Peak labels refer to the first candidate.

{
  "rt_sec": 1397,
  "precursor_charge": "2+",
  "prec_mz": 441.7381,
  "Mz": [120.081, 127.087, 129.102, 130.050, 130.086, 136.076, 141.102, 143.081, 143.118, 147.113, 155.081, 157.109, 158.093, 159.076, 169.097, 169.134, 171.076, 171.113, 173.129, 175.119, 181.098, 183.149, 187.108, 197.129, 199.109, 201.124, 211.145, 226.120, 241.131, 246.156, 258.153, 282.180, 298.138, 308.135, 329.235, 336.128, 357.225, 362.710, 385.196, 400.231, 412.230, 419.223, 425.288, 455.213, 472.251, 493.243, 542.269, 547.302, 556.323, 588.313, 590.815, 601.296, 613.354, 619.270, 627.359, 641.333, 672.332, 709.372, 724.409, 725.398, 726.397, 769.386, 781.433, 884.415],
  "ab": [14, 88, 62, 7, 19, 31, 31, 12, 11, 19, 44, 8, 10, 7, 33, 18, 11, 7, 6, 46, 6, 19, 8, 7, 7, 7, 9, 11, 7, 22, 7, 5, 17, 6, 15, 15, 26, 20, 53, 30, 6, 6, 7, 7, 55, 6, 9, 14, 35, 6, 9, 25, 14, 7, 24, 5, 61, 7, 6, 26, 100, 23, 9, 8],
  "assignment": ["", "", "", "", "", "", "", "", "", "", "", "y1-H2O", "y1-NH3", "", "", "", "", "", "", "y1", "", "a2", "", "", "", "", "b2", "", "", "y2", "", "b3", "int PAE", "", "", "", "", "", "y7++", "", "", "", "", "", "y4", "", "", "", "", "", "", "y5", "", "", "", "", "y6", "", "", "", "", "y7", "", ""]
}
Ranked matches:
* LPAEPEAR: 0.99
Calculated monoisotopic mass: 881.4607 Da
Precursor error: +1.1 ppm
Bonds covered: 6 of 7
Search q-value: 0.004
Neutral mass: 881.462 Da
Peptide ends: one end was not made by the enzyme
Stretches of unproven order: P5-E6

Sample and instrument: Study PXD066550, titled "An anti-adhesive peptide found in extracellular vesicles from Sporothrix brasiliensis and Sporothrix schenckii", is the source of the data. Derived from Sporothrix sp. Peptides were produced with trypsin as the protease. The measurements used Orbitrap Exploris 480 as the mass spectrometer and HCD for fragmentation.